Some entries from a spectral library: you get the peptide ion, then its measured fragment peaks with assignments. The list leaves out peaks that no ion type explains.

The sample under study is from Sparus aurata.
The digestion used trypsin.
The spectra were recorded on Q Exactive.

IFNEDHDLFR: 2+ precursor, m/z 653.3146
```
120.081  10000 "imm. F"
233.165  6152 "a2"
261.159  3093 "b2"
322.186  3232 "y2"
435.271  4094 "y3"
550.300  3406 "y4"
596.768  3042 "y9^2"
687.355  6133 "y5"
931.431  2109 "y7"
```
Posterior probability: 0.99